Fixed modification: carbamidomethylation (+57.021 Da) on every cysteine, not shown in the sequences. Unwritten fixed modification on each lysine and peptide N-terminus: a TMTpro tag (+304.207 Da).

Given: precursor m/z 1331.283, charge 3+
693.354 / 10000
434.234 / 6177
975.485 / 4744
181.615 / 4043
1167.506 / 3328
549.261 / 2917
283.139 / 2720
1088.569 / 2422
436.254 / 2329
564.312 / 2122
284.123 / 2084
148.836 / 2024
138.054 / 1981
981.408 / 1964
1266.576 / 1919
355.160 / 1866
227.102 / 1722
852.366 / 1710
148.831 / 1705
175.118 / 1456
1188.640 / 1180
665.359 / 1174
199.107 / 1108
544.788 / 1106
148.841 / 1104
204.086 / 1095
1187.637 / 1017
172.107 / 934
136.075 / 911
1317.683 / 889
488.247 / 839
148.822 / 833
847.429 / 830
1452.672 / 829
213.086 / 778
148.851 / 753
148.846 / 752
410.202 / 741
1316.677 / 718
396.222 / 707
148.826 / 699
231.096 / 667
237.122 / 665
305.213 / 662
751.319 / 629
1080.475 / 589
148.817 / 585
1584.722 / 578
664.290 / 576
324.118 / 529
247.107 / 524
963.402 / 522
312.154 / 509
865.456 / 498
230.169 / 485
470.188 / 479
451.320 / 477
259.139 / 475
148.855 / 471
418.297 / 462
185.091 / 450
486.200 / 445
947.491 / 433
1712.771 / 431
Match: MQEPGQIVETYTEEDPEGAMSVVSVETSDDGTTR (high)
Modifications: only the fixed ones; Molecular formula: C159[13C]7H264N40[15N]2O67S2; Theoretical neutral mass: 3990.8159 Da; Bond coverage: 19 of 33; Observed mass: 3990.827 Da
Labelled peaks:
693.354 / 10000 "b3"
434.234 / 6177 "y4"
975.485 / 4744 "b6"
181.615 / 4043 "n/a"
1167.506 / 3328 "y11"
549.261 / 2917 "y5"
283.139 / 2720 "int. PGQ"
1088.569 / 2422 "b7"
436.254 / 2329 "b1"
564.312 / 2122 "b2"
284.123 / 2084 "int. EPG"
148.836 / 2024 "n/a"
138.054 / 1981 "n/a"
981.408 / 1964 "y9"
1266.576 / 1919 "y12"
355.160 / 1866 "int. QEP"
227.102 / 1722 "int. EP"
852.366 / 1710 "y8"
148.831 / 1705 "n/a"
175.118 / 1456 "y1"
1188.640 / 1180 "b8 isotope"
665.359 / 1174 "a3"
199.107 / 1108 "int. EP-CO"
544.788 / 1106 "n/a"
148.841 / 1104 "n/a"
204.086 / 1095 "n/a"
1187.637 / 1017 "b8"
172.107 / 934 "n/a"
136.075 / 911 "imm. Y"
1317.683 / 889 "b9 isotope"
488.247 / 839 "n/a"
148.822 / 833 "n/a"
847.429 / 830 "b5"
1452.672 / 829 "y14"
213.086 / 778 "int. DP"
148.851 / 753 "n/a"
148.846 / 752 "n/a"
410.202 / 741 "n/a"
1316.677 / 718 "b9"
396.222 / 707 "int. PGQI"
148.826 / 699 "n/a"
231.096 / 667 "int. ET"
237.122 / 665 "n/a"
305.213 / 662 "cleaved tag"
751.319 / 629 "y7"
1080.475 / 589 "y10"
148.817 / 585 "n/a"
1584.722 / 578 "n/a"
664.290 / 576 "y6"
324.118 / 529 "n/a"
247.107 / 524 "n/a"
963.402 / 522 "y9-H2O"
312.154 / 509 "n/a"
865.456 / 498 "n/a"
230.169 / 485 "n/a"
470.188 / 479 "n/a"
451.320 / 477 "n/a"
259.139 / 475 "y2-NH3"
148.855 / 471 "n/a"
418.297 / 462 "n/a"
185.091 / 450 "int. DP-CO"
486.200 / 445 "int. PEGAM"
947.491 / 433 "a6"
1712.771 / 431 "n/a"

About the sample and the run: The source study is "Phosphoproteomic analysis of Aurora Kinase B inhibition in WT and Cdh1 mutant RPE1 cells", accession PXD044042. Sample from Homo sapiens. The sample: strain: RPE1; material: cells; tmt mix: wild type and Cdh1 mutant, barasertib and untreated. The peptides come from proteins digested with trypsin. The instrument was Orbitrap Eclipse, and the fragmentation method was HCD.